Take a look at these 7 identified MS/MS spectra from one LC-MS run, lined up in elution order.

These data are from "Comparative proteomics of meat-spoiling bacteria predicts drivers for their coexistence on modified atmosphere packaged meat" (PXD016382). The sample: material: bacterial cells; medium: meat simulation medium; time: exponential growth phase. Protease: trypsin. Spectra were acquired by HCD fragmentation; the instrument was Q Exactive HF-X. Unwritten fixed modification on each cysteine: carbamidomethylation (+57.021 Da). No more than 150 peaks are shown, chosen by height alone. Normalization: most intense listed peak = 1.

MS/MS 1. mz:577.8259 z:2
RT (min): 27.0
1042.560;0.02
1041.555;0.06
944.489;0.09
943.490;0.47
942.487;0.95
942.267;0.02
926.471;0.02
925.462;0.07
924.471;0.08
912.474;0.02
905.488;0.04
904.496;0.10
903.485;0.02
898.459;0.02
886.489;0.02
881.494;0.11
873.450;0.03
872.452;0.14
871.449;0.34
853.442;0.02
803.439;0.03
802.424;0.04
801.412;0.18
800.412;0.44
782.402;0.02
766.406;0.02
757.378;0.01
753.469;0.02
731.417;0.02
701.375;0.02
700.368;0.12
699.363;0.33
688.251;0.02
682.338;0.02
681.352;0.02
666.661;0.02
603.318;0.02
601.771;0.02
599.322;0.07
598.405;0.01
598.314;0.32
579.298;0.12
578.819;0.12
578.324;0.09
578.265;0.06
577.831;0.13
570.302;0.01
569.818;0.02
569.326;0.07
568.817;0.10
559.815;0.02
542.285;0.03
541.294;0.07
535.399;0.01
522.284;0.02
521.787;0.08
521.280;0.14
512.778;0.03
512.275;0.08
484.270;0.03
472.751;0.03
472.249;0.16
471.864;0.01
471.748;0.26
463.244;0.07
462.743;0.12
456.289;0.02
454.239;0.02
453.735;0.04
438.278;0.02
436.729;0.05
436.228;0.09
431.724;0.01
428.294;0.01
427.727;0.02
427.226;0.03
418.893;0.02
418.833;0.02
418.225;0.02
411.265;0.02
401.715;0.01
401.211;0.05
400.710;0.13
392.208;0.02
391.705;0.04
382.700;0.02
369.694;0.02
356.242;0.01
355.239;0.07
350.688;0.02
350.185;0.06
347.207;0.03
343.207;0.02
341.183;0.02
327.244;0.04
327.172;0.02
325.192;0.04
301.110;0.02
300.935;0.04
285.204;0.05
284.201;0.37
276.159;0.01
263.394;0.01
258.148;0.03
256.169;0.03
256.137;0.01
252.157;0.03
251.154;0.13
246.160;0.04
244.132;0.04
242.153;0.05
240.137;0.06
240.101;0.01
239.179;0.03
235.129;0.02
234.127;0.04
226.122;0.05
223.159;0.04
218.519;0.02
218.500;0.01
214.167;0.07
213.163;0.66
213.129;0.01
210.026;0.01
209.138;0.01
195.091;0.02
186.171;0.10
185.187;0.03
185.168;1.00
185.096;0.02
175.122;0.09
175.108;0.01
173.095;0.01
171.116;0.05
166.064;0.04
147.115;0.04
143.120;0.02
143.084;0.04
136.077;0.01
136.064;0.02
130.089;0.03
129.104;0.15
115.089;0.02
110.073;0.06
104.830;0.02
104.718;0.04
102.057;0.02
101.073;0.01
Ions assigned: 175.12: y1+, 246.16: y2+, 347.21: y3+, 484.27: y4+, 541.29: y5+, 598.31: y6+, 699.36: y7+, 350.19: y7++, 800.41: y8+, 400.71: y8++, 871.45: y9+, 436.23: y9++, 942.49: y10+, 471.75: y10++, 1041.56: y11+, 521.28: y11++, 213.16: b2+, 284.20: b3+, 355.24: b4+, 456.29: b5+, 681.35: y7-H2O+, 682.34: y7-NH3+, 341.18: y7-H2O++, 782.40: y8-H2O+, 391.71: y8-H2O++, 853.44: y9-H2O+, 427.23: y9-H2O++, 924.47: y10-H2O+, 925.46: y10-NH3+, 462.74: y10-H2O++, 512.28: y11-H2O++, 438.28: b5-H2O+, 185.17: a2+, 327.24: a4+, 428.29: a5+, 568.82: precursor-H2O++, 115.09: AA-CO internal, 143.08: AA internal, 143.12: VA-CO internal, 171.12: VA internal, 173.10: AT internal, 195.09: GH internal, 226.12: AAT-H2O internal, 242.15: VAA internal, 244.13: AAT internal, 110.07: imm. H, 186.17: a2+ iso1, 214.17: b2+ iso1, 285.20: b3+ iso1, 350.69: y7++ iso1, 356.24: b4+ iso1, 392.21: y8-H2O++ iso1, 401.21: y8++ iso1, 401.72: y8++ iso2, 427.73: y9-H2O++ iso1, 436.73: y9++ iso1, 463.24: y10-H2O++ iso1, 472.25: y10++ iso1, 472.75: y10++ iso2, 512.78: y11-H2O++ iso1, 599.32: y6+ iso1, 700.37: y7+ iso1, 701.38: y7+ iso2, 801.41: y8+ iso1, 872.45: y9+ iso1, 873.45: y9+ iso2, 926.47: y10-NH3+ iso1, 943.49: y10+ iso1, 944.49: y10+ iso2, 1042.56: y11+ iso1
Leading candidate: IVAATTGGHTAR
Probability correct: 0.99

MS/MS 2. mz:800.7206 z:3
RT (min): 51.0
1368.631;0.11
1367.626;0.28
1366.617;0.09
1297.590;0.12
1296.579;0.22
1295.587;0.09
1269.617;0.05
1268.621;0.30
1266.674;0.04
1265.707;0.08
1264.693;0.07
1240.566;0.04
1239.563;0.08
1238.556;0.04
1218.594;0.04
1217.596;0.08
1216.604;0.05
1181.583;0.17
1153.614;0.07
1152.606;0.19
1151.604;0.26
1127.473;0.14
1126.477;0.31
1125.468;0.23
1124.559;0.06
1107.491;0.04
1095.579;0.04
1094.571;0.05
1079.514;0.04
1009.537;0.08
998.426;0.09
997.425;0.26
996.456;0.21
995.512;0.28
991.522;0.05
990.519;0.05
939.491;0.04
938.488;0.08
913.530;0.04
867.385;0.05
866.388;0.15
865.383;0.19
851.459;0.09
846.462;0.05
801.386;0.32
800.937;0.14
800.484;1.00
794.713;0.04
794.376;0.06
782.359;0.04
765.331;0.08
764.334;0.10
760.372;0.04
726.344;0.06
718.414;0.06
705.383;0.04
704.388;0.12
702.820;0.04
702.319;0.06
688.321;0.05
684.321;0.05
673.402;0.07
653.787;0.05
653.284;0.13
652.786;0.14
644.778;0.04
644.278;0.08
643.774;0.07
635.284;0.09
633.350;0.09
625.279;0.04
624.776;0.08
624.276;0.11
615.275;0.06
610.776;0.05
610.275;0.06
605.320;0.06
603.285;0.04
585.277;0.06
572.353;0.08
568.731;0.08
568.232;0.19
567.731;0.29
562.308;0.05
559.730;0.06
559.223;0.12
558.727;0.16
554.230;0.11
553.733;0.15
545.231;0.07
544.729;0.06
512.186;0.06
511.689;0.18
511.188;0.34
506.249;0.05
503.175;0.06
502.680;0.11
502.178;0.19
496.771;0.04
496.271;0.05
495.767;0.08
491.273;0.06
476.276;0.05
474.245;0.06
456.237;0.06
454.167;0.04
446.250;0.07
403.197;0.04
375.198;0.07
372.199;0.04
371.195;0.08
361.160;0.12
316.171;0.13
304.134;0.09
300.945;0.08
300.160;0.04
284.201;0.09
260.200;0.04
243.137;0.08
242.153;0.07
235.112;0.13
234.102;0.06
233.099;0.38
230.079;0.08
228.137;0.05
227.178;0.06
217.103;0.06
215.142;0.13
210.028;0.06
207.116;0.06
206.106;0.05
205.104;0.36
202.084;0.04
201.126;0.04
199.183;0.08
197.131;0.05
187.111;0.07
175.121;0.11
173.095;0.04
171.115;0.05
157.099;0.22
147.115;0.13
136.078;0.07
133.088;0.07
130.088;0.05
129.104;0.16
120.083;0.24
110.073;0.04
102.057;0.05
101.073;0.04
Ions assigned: 147.12: y1+, 260.20: y2+, 491.27: y4+, 562.31: y5+, 633.35: y6+, 704.39: y7+, 851.46: y8+, 938.49: y9+, 995.51: y10+, 1094.57: y11+, 1151.60: y12+, 1264.69: y13+, 454.17: b9++, 511.19: b10++, 567.73: b11++, 624.28: b12++, 652.79: b13++, 702.32: b14++, 129.10: y1-H2O+, 130.09: y1-NH3+, 474.25: y4-NH3+, 502.18: b10-H2O++, 558.73: b11-H2O++, 615.28: b12-H2O++, 643.77: b13-H2O++, 644.28: b13-NH3++, 102.06: a1+, 794.38: precursor-NH3+++, 230.08: GN[Deamidated]G internal, 284.20: LLG internal, 110.07: imm. H, 120.08: imm. F, 502.68: b10-H2O++ iso1, 511.69: b10++ iso1, 512.19: b10++ iso2, 568.23: b11++ iso1, 568.73: b11++ iso2, 624.78: b12++ iso1, 625.28: b12++ iso2, 644.78: b13-NH3++ iso1, 653.28: b13++ iso1, 653.79: b13++ iso2, 702.82: b14++ iso1, 794.71: precursor-NH3+++ iso1, 939.49: y9+ iso1, 1095.58: y11+ iso1, 1152.61: y12+ iso1, 1153.61: y12+ iso2, 1265.71: y13+ iso1
Leading candidate: EGN[Deamidated]GHGCGHNLLGVGSFAAACALK with an M+2 precursor
Probability correct: 0.90

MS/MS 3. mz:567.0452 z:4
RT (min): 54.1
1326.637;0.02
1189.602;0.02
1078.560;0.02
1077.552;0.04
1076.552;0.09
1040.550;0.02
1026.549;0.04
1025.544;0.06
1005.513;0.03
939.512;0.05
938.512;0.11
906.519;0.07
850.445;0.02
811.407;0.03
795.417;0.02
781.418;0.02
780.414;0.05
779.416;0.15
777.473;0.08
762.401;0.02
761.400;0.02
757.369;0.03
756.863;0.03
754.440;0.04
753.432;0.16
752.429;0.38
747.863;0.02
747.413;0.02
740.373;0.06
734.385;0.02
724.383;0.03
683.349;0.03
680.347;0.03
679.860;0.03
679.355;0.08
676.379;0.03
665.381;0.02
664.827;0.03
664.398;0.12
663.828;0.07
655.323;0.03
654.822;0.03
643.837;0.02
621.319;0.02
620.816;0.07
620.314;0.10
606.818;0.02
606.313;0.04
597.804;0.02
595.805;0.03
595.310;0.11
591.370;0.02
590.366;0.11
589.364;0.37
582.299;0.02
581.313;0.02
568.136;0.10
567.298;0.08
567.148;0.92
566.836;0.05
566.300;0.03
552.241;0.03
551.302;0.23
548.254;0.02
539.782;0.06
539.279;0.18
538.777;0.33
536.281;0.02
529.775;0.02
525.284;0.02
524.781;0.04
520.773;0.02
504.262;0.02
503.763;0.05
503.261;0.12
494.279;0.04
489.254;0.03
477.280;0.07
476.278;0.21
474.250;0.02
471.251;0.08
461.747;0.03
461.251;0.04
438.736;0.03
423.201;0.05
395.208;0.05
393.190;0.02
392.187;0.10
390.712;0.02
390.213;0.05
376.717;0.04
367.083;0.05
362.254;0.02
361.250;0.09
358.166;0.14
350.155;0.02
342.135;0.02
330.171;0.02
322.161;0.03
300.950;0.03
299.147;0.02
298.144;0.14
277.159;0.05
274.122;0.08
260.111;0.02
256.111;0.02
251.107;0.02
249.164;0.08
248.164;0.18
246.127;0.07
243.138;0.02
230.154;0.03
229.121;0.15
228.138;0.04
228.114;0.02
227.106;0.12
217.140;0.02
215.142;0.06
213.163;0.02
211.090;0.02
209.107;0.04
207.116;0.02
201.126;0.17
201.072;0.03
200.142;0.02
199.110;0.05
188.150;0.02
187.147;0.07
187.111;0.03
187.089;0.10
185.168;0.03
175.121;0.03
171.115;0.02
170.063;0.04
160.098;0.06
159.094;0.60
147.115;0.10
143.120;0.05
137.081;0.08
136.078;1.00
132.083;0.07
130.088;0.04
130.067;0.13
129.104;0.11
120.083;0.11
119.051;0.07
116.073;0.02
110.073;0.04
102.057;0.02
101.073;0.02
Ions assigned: 147.12: y1+, 248.16: y2+, 361.25: y3+, 476.28: y4+, 589.36: y5+, 752.43: y6+, 376.72: y6++, 938.51: y7+, 1025.54: y8+, 494.28: b4+, 551.30: b5+, 779.42: b7+, 390.21: b7++, 438.74: b8++, 1005.51: b9+, 503.26: b9++, 1076.55: b10+, 538.78: b10++, 620.31: b11++, 663.83: b12++, 756.86: b13++, 129.10: y1-H2O+, 130.09: y1-NH3+, 230.15: y2-H2O+, 116.07: y2-NH3++, 761.40: b7-H2O+, 529.78: b10-H2O++, 654.82: b12-H2O++, 747.86: b13-H2O++, 143.12: GL-CO internal, 171.12: GL internal, 187.15: IT-CO internal, 199.11: PE-CO internal, 201.13: LD-CO internal, 215.14: IT internal, 227.11: PE internal, 229.12: LD internal, 246.13: SW-CO internal, 249.16: YL-CO internal, 251.11: YS internal, 256.11: SW-H2O internal, 274.12: SW internal, 277.16: YL internal, 298.14: PEA internal, 322.16: WY-CO internal, 330.17: DIT internal, 342.14: DPE internal, 350.16: WY internal, 392.19: YLD internal, 395.21: KEH internal, 102.06: imm. E, 110.07: imm. H, 136.08: imm. Y, 159.09: imm. W, 137.08: imm. Y iso1, 160.10: imm. W iso1, 188.15: IT-CO internal iso1, 299.15: PEA internal iso1, 362.25: y3+ iso1, 390.71: b7++ iso1, 393.19: YLD internal iso1, 477.28: y4+ iso1, 503.76: b9++ iso1, 504.26: b9++ iso2, 539.28: b10++ iso1, 539.78: b10++ iso2, 590.37: y5+ iso1, 591.37: y5+ iso2, 620.82: b11++ iso1, 621.32: b11++ iso2, 655.32: b12-H2O++ iso1, 753.43: y6+ iso1, 754.44: y6+ iso2, 757.37: b13++ iso1, 762.40: b7-H2O+ iso1, 780.41: b7+ iso1, 781.42: b7+ iso2, 939.51: y7+ iso1, 1026.55: y8+ iso1, 1077.55: b10+ iso1, 1078.56: b10+ iso2
Leading candidate: VKEHGLDPEAYSWYLDITK with an M+1 precursor
Probability correct: 0.99

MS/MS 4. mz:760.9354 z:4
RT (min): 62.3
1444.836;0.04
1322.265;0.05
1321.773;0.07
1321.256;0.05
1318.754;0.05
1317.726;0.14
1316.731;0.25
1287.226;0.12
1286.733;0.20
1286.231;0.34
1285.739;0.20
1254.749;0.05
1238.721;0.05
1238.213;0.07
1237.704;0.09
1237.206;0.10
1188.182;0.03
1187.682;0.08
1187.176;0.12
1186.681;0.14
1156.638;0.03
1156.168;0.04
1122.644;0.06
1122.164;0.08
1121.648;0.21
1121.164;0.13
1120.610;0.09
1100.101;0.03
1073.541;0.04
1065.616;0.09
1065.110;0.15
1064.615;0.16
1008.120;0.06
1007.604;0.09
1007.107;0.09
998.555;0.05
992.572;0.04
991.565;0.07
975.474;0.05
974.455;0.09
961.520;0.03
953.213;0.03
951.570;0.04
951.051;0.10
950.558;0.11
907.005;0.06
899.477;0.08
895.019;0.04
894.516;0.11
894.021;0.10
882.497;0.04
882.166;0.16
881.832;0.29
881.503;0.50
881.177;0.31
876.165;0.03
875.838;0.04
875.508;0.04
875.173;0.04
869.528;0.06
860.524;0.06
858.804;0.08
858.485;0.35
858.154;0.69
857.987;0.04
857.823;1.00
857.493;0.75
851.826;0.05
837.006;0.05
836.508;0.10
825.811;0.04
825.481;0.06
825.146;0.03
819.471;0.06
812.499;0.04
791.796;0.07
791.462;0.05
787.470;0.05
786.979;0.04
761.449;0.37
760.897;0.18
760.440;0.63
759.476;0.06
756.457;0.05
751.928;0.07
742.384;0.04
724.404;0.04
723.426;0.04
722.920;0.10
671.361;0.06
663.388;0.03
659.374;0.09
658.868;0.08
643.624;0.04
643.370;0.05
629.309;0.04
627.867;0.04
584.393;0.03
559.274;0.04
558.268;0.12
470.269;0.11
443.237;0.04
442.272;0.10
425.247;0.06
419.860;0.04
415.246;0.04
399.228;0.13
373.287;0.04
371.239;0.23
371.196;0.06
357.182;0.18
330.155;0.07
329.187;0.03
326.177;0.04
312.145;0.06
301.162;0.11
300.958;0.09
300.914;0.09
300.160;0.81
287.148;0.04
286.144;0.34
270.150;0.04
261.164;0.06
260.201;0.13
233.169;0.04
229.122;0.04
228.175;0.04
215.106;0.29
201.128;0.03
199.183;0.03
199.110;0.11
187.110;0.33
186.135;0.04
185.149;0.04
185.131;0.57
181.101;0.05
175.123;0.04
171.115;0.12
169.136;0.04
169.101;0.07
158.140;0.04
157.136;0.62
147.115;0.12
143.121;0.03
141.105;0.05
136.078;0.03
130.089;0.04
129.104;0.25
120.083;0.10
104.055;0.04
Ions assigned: 147.12: y1+, 260.20: y2+, 373.29: y3+, 860.52: y8+, 991.57: y9+, 1120.61: y10+, 1316.73: y12+, 658.87: y12++, 1444.84: y13+, 722.92: y13++, 836.51: y15++, 894.02: y16++, 950.56: y17++, 1007.11: y18++, 1064.62: y19++, 1121.16: y20++, 1186.68: y21++, 791.46: y21+++, 1237.21: y22++, 825.15: y22+++, 1285.74: y23++, 857.49: y23+++, 1321.26: y24++, 881.18: y24+++, 185.13: b2+, 300.16: b3+, 399.23: b4+, 470.27: b5+, 129.10: y1-H2O+, 130.09: y1-NH3+, 371.24: y7-H2O++, 157.14: a2+, 442.27: a5+, 141.11: AP-CO internal, 143.12: VA-CO internal, 169.10: AP internal, 171.12: VA internal, 181.10: PT-H2O internal, 187.11: DV-CO internal, 199.11: PT internal, 201.13: SL internal, 215.11: DV internal, 228.18: VK internal, 229.12: LD internal, 270.15: APT internal, 286.14: ADV internal, 312.15: PTM-H2O internal, 326.18: PVE internal, 330.16: PTM internal, 357.18: ADVA internal, 443.24: PTML internal, 558.27: PTMLD internal, 104.06: imm. M, 158.14: a2+ iso1, 186.14: b2+ iso1, 287.15: ADV internal iso1, 301.16: b3+ iso1, 559.27: PTMLD internal iso1, 659.37: y12++ iso1, 723.43: y13++ iso1, 791.80: y21+++ iso1, 825.48: y22+++ iso1, 825.81: y22+++ iso2, 837.01: y15++ iso1, 857.82: y23+++ iso1, 858.15: y23+++ iso2, 858.49: y23+++ iso3, 894.52: y16++ iso1, 895.02: y16++ iso2, 951.05: y17++ iso1, 992.57: y9+ iso1, 1007.60: y18++ iso1, 1065.11: y19++ iso1, 1065.62: y19++ iso2, 1187.18: y21++ iso1, 1187.68: y21++ iso2, 1188.18: y21++ iso3, 1237.70: y22++ iso1, 1238.21: y22++ iso2, 1238.72: y22++ iso3, 1286.23: y23++ iso1, 1286.73: y23++ iso2, 1287.23: y23++ iso3, 1317.73: y12+ iso1
Leading candidate: LADVAPTMLDLLDVKKPVEMTGESLIIK with an M+1 precursor
Probability correct: 0.99

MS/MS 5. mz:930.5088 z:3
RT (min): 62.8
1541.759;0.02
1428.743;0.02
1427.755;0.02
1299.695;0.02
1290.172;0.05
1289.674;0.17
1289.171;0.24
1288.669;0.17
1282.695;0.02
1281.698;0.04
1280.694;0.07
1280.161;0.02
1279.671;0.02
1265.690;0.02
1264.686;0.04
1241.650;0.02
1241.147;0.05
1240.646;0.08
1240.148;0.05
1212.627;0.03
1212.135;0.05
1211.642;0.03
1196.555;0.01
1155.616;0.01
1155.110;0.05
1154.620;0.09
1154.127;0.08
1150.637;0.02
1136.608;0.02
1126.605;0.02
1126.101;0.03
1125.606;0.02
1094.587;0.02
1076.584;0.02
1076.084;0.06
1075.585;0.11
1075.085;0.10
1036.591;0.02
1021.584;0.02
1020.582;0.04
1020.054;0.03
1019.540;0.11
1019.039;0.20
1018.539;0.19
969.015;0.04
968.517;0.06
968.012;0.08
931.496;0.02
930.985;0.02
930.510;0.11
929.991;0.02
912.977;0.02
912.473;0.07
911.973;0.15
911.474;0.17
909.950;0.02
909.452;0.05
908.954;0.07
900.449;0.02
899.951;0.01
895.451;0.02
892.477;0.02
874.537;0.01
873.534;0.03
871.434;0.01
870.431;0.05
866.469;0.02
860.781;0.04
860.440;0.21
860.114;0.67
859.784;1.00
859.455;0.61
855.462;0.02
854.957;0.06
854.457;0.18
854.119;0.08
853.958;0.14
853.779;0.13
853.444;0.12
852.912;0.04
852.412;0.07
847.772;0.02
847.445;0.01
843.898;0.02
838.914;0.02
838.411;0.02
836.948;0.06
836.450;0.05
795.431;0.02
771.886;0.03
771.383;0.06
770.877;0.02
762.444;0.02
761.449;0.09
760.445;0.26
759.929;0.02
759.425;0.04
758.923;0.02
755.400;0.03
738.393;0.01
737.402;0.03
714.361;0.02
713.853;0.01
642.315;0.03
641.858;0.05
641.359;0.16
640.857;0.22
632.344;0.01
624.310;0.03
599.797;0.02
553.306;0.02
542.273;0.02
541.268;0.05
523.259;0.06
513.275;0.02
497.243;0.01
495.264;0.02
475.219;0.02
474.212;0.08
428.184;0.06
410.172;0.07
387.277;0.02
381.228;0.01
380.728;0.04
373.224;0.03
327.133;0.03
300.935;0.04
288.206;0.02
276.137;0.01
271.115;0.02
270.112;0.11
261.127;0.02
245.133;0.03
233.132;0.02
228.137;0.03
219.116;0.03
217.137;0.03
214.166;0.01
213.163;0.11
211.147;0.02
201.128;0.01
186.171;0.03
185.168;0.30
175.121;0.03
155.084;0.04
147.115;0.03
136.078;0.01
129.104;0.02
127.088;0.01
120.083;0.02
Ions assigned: 175.12: y1+, 288.21: y2+, 387.28: y3+, 760.45: y6+, 380.73: y6++, 873.53: y7+, 1036.59: y8+, 1150.64: y9+, 1279.67: y10+, 853.96: y14++, 911.47: y15++, 968.01: y16++, 1018.54: y17++, 1075.09: y18++, 1125.61: y19++, 1154.13: y20++, 1211.64: y21++, 1240.15: y22++, 1288.67: y23++, 892.48: y24+++, 213.16: b2+, 755.40: b15++, 738.39: y12-H2O++, 185.17: a2+, 270.11: PGD internal, 327.13: PGDG internal, 428.18: PGDGT internal, 541.27: PGDGTI internal, 120.08: imm. F, 136.08: imm. Y, 186.17: a2+ iso1, 214.17: b2+ iso1, 271.12: PGD internal iso1, 381.23: y6++ iso1, 542.27: PGDGTI internal iso1, 761.45: y6+ iso1, 854.46: y14++ iso1, 854.96: y14++ iso2, 855.46: y14++ iso3, 874.54: y7+ iso1, 911.97: y15++ iso1, 912.47: y15++ iso2, 912.98: y15++ iso3, 968.52: y16++ iso1, 969.02: y16++ iso2, 1019.04: y17++ iso1, 1019.54: y17++ iso2, 1075.59: y18++ iso1, 1076.08: y18++ iso2, 1076.58: y18++ iso3, 1126.10: y19++ iso1, 1126.61: y19++ iso2, 1154.62: y20++ iso1, 1212.14: y21++ iso1, 1212.63: y21++ iso2, 1240.65: y22++ iso1, 1241.15: y22++ iso2, 1241.65: y22++ iso3, 1289.17: y23++ iso1, 1289.67: y23++ iso2, 1290.17: y23++ iso3
Leading candidate: LVPGDGTITIN[Deamidated]GRDVENYIPFEVLR with an M+1 precursor
Probability correct: 0.90

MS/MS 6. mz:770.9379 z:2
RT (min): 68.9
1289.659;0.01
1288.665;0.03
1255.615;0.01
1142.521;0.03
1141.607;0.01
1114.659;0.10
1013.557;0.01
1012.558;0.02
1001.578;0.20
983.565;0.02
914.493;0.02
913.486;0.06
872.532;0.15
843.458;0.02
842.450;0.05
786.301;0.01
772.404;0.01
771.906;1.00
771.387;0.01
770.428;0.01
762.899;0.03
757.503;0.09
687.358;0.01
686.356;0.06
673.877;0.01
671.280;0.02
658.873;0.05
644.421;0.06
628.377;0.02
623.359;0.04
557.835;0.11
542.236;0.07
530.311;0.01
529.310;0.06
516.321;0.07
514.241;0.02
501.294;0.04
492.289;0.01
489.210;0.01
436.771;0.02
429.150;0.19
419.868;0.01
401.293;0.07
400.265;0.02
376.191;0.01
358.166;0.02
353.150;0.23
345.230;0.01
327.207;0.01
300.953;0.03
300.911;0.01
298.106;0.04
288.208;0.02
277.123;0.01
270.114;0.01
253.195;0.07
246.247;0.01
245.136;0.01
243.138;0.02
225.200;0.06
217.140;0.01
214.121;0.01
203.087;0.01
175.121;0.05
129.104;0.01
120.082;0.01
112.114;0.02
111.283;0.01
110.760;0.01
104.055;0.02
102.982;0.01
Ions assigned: 175.12: y1+, 345.23: y3+, 686.36: y6+, 842.45: y8+, 913.49: y9+, 1012.56: y10+, 1141.61: y11+, 1288.67: y12+, 253.20: b2+, 400.27: b3+, 529.31: b4+, 628.38: b5+, 112.11: a1+, 225.20: a2+, 327.21: VAGV internal, 376.19: FEV internal, 120.08: imm. F, 530.31: b4+ iso1, 687.36: y6+ iso1, 843.46: y8+ iso1, 914.49: y9+ iso1, 1013.56: y10+ iso1, 1289.66: y12+ iso1
Leading candidate: [Delta:H(2)C(2)]-ILFEVAGVPEDVAR
Probability correct: 0.85
Alternative assignments: something else [0.15]

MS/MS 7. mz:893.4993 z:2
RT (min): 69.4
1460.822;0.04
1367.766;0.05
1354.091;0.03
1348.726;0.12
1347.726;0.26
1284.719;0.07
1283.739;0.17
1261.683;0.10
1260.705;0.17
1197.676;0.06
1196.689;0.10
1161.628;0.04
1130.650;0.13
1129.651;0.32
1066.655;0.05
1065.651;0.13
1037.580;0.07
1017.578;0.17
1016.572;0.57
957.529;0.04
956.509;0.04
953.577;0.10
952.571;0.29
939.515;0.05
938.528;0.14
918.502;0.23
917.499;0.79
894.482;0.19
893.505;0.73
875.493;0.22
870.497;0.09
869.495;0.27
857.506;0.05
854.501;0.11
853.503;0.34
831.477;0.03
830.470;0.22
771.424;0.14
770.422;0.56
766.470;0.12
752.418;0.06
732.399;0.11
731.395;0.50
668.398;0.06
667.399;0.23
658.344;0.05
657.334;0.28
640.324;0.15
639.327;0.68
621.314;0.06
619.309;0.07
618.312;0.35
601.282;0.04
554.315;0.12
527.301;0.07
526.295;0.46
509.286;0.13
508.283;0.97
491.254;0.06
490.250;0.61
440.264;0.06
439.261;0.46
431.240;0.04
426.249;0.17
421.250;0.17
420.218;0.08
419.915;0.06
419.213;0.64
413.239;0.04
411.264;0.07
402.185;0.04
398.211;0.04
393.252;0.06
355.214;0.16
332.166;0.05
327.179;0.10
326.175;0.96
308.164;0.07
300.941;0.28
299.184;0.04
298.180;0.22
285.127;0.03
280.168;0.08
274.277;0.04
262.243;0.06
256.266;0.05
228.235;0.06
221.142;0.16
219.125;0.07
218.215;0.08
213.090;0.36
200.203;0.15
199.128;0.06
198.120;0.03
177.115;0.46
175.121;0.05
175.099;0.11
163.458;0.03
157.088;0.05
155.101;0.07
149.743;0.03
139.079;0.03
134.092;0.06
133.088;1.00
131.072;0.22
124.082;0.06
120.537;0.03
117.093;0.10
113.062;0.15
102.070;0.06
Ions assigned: 175.12: y1+, 419.21: y3+, 490.25: y4+, 618.31: y5+, 731.40: y6+, 830.47: y7+, 917.50: y8+, 1016.57: y9+, 1129.65: y10+, 1260.71: y11+, 1347.73: y12+, 1460.82: y13+, 213.09: b2+, 326.18: b3+, 439.26: b4+, 526.30: b5+, 657.33: b6+, 770.42: b7+, 869.50: b8+, 956.51: b9+, 1367.77: b13+, 355.21: y3-CH4SO+, 402.19: y3-NH3+, 426.25: y4-CH4SO+, 554.32: y5-CH4SO+, 601.28: y5-NH3+, 667.40: y6-CH4SO+, 766.47: y7-CH4SO+, 853.50: y8-CH4SO+, 952.57: y9-CH4SO+, 1065.65: y10-CH4SO+, 1283.74: y12-CH4SO+, 308.16: b3-H2O+, 421.25: b4-H2O+, 508.28: b5-H2O+, 639.33: b6-H2O+, 752.42: b7-H2O+, 938.53: b9-H2O+, 1037.58: b10-H2O+, 298.18: a3+, 411.26: a4+, 332.17: LSM internal, 431.24: SMLV internal, 299.18: a3+ iso1, 327.18: b3+ iso1, 420.22: y3+ iso1, 440.26: b4+ iso1, 491.25: y4+ iso1, 509.29: b5-H2O+ iso1, 527.30: b5+ iso1, 640.32: b6-H2O+ iso1, 668.40: y6-CH4SO+ iso1, 732.40: y6+ iso1, 771.42: b7+ iso1, 831.48: y7+ iso1, 854.50: y8-CH4SO+ iso1, 870.50: b8+ iso1, 918.50: y8+ iso1, 953.58: y9-CH4SO+ iso1, 1017.58: y9+ iso1, 1066.66: y10-CH4SO+ iso1, 1130.65: y10+ iso1, 1348.73: y12+ iso1
Leading candidate: [Delta:H(2)C(2)]-EGLLSMLVSVLQAPM[Oxidation]R
Probability correct: 0.85
Alternative assignments: something else [0.15]